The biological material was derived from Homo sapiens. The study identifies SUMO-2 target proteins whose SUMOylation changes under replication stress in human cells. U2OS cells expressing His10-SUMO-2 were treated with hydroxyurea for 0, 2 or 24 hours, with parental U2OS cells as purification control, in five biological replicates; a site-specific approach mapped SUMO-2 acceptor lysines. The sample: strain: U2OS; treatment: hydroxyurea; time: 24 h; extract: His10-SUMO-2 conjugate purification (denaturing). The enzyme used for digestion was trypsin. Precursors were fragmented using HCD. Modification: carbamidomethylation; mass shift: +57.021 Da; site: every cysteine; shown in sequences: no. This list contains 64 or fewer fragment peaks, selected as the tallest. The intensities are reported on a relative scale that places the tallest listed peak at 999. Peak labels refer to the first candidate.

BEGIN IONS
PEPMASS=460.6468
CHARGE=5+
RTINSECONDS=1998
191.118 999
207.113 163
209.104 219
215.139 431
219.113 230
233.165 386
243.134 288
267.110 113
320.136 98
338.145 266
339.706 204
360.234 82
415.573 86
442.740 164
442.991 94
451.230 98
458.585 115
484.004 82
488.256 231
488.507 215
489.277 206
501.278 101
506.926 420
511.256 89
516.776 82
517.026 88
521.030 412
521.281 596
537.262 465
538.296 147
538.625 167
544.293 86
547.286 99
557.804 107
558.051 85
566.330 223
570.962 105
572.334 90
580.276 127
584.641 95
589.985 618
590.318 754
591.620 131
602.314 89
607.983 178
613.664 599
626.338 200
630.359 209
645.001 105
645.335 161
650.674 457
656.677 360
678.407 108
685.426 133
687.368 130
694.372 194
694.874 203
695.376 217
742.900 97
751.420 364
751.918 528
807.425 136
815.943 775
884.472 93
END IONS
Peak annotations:
| m/z | ion |
|---|---|
| 360.234 | y3 +RGK |
| 489.277 | y4 +E |
| 626.338 | y5 +H |
| 566.330 | y9++ |
| 630.359 | y10++ +Q |
| 694.874 | y11++ +E |
| 751.420 | y12++ +L |
| 501.278 | y12+++ |
| 815.943 | y13++ +E |
| 544.293 | y13+++ |
| 884.472 | y14++ +H |
| 589.985 | y14+++ |
| 613.664 | y15+++ +A |
| 656.677 | y16+++ +E |
| 694.372 | y17+++ +L |
| 219.113 | b2 +AF |
| 742.900 | y12-NH3++ |
| 807.425 | y13-NH3++ |
| 191.118 | a2 |
| 320.136 | int(EAH-H2O) |
| 338.145 | int(EAH) |
| 451.230 | int(LEAH) |
| 590.318 | y14+++ isotope |
| 695.376 | y11++ isotope |
| 751.918 | y12++ isotope |
Match: AFLEAHELEQHRVIHERGK
Posterior probability: 99%
Elemental formula: C101H159N33O29
Precursor mass error: -0.2 ppm
Intensity explained: 51%
Backbone bonds with an ion: 12 of 18
Source protein: Zinc finger protein 629 (ZNF629, Q9UEG4)
Position in protein: 522-540
Organism: Homo sapiens
Neutral mass: 2298.198 Da
Residues whose order the peaks leave open: A1-F2, H11-I14, R17-K19